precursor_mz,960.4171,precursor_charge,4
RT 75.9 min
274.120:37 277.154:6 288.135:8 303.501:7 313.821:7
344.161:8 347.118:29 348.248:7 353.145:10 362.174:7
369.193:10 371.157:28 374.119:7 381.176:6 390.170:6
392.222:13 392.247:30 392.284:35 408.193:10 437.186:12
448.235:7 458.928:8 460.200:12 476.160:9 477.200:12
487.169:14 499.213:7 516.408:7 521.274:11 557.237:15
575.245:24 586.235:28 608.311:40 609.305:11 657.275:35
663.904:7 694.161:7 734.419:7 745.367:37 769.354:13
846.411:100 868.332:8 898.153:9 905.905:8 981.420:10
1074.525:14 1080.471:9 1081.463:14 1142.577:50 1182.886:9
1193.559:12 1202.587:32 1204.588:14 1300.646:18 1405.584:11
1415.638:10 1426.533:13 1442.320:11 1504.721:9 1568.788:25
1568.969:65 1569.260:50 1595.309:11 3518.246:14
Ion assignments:
408.193,y3
521.274,y4
608.311,y5
745.367,y6
846.411,y7
1202.587,y10
575.245,b5
1081.463,b17++
371.157,b4-H2O
557.237,b5-H2O
344.161,internal-YPT-H2O
362.174,internal-YPT
437.186,internal-C[Carbamidomethyl]IY
460.200,internal-WC[Carbamidomethyl]I
476.160,internal-EWC[Carbamidomethyl]
477.200,internal-PTYD
Likeliest peptide: TGTEWC[Carbamidomethyl]IYPTYDYTHC[Carbamidomethyl]LC[Carbamidomethyl]DSIENITHSLC[Carbamidomethyl]TK
Confidence: 0.90
Modified residues: carbamidomethylation on C6, carbamidomethylation on C16, carbamidomethylation on C18 and carbamidomethylation on C29
Elemental formula: C165H244N42O56S4
Precursor error: -0.7 ppm
Backbone bonds with an ion: 8 of 30
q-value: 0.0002
Observed mass: 3837.639 Da
Residues whose order the peaks leave open: T1-W5, C6-L17, C18-I21, E22-I24, C29-K31

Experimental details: The sample derives from Schistosoma mansoni. The sample: material: esophageal fragment; time: adult, 45 days after mouse infection. Peptides were produced with trypsin as the protease.